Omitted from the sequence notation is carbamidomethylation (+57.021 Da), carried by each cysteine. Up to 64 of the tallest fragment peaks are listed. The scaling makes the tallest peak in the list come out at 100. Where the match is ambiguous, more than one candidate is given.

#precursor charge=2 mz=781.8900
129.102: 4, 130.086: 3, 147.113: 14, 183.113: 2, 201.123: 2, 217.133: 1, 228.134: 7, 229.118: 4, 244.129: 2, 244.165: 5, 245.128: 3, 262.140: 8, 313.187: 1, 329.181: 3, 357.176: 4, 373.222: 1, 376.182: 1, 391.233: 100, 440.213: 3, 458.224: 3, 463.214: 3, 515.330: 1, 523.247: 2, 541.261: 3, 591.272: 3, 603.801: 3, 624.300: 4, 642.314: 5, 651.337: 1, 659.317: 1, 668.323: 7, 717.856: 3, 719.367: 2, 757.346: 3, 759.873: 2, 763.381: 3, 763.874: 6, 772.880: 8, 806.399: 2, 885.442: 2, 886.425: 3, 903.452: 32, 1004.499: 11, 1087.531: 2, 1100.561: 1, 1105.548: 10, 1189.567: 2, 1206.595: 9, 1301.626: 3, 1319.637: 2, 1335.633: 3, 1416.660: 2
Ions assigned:
y1: 147.113
y2: 262.140
y3: 376.182
y4: 463.214
y5: 591.272
y6: 719.367
y7: 806.399
y8: 903.452
y9: 1004.499
y10: 1105.548
y11: 1206.595
y11^2: 603.801
y12: 1335.633
y12^2: 668.323
y13^2: 717.856
b3: 228.134
b4: 357.176
b5: 458.224
b11: 1100.561
b13: 1301.626
b14: 1416.660
y1-H2O: 129.102
y1-NH3: 130.086
y2-H2O: 244.129
y8-H2O: 885.442
y8-NH3: 886.425
y10-H2O: 1087.531
y11-NH3: 1189.567
y12-H2O^2: 659.317
b5-H2O: 440.213
b6-H2O: 541.261
b7-H2O: 642.314
a4: 329.181
prec-H2O^2: 772.880
internal-VE-CO: 201.123
internal-VE: 229.118
internal-PSK: 313.187
Likeliest peptide: AGVETTTPSKQSNN(deam)K
Certainty: near certain, 99%
Other possibilities: none
Mods: deamidation on N14; Molecular formula: C63H107N19O27; Theoretical neutral mass: 1561.7584 Da; Error: +4.5 ppm; Explained intensity: 57%; Bonds covered: 13 of 14

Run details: This sample is of Homo sapiens origin. Cleaved with trypsin. Fragmentation technique: HCD.